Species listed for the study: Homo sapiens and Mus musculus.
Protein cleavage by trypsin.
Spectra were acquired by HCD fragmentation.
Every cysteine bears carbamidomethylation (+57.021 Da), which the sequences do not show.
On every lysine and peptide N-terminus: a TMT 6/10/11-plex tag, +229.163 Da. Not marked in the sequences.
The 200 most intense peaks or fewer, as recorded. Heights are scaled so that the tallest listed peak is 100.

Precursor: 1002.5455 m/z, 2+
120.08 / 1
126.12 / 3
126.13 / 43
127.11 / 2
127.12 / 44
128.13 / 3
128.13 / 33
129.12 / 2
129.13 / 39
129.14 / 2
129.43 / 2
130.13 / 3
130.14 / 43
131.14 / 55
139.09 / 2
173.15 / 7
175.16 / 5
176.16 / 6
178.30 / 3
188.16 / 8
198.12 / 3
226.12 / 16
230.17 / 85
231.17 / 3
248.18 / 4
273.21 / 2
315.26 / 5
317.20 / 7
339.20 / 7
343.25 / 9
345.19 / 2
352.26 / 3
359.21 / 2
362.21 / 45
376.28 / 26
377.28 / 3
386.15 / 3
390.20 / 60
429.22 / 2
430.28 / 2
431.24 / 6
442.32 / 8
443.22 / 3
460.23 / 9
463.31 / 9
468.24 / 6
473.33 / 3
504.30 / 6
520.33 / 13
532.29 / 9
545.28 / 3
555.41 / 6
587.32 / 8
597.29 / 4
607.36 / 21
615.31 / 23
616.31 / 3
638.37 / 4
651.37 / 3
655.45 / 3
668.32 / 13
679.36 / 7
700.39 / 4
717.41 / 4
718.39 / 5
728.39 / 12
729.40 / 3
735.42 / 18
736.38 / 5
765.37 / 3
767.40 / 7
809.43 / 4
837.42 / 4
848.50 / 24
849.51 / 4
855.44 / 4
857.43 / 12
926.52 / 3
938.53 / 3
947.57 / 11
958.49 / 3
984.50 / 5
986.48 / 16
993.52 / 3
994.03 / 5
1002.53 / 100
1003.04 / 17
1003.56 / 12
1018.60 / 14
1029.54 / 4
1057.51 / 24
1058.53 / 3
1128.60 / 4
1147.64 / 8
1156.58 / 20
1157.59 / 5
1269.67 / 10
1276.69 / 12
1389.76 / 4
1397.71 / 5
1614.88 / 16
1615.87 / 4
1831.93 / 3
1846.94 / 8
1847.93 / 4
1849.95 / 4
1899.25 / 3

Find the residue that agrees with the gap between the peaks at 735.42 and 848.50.
The interval measures 113.08 and matches leucine or isoleucine (L/I), residue mass 113.08.

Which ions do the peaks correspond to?
y1 376.28, y2 463.31, y3 520.33, y4 607.36, y5 735.42, y6 848.50, y7 947.57, y8 1018.60, y9 1147.64, y10 1276.69, y11 1389.76, y13 1614.88, b1 390.20, b3 615.31, b4 728.39, b5 857.43, b6 986.48, b7 1057.51, b8 1156.58, b9 1269.67, b10 1397.71, y5-H2O 717.41, y5-NH3 718.39, a1 362.21, a3 587.32, a6 958.49, prec-H2O++ 993.52, prec-NH3++ 994.03, int. PQ-CO 198.12, int. PQ 226.12, int. PQI 339.20, int. PQIE 468.24, int. PQIEE 597.29, int. PQIEEA 668.32, intact tag 230.17, tag reporter 126.12, tag reporter 126.13, tag reporter 127.12, tag reporter 128.13, tag reporter 128.13, tag reporter 129.13, tag reporter 129.14, tag reporter 130.13, tag reporter 130.14, tag reporter 131.14, intact tag iso1 231.17, y1 iso1 377.28, b3 iso1 616.31, b4 iso1 729.40, b8 iso1 1157.59, y13 iso1 1615.87

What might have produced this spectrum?
CPQIEEAVIQSGSK, probability 99%

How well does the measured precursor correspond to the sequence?
The expected m/z is 1002.5454, making the error +0.1 ppm.

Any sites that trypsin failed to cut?
Missed cleavages: none.

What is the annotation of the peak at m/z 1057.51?
m/z 1057.51 = b7; the first 7 residues (CPQIEEA), charge 1+.

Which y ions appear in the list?
y1, y2, y3, y4, y5, y6, y7, y8, y9, y10, y11 and y13.